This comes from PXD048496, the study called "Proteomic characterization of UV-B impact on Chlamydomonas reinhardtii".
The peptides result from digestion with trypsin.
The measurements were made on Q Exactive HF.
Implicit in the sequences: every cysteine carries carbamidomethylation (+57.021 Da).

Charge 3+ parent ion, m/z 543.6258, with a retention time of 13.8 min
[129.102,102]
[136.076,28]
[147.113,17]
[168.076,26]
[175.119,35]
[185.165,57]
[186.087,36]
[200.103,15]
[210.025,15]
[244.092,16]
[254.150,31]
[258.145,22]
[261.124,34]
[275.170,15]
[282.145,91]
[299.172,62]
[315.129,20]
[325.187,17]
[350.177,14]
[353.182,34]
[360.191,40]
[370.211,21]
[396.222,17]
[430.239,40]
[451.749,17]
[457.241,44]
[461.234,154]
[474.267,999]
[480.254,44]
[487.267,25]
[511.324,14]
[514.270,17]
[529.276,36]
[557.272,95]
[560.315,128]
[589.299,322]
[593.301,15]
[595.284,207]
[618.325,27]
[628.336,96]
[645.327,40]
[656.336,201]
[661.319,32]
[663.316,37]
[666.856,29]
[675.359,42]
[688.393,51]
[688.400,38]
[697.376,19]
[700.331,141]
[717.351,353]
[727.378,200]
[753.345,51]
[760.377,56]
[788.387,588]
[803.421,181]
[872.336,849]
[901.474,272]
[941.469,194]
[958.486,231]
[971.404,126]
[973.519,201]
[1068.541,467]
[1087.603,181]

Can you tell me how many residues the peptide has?
Residue count: 15.

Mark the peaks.
147.113 -> y1 | 275.170 -> y2 | 461.234 -> y4 | 688.400 -> y6 | 803.421 -> y7 | 451.749 -> y8++ | 973.519 -> y9 | 487.267 -> y9++ | 618.325 -> y11++ | 666.856 -> y12++ | 557.272 -> b5 | 656.336 -> b6 | 727.378 -> b7 | 941.469 -> b9 | 129.102 -> y1-H2O | 258.145 -> y2-NH3 | 529.276 -> a5 | 136.076 -> Imm-Y

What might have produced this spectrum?
[Gln->pyro-Glu]-QGKPYVAVDVKGEQK [0.99]

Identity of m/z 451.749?
The peak at m/z 451.749 comes from y8++, that is, the last 8 residues (VDVKGEQK), charge 2+.

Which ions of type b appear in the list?
b5, b6, b7 and b9.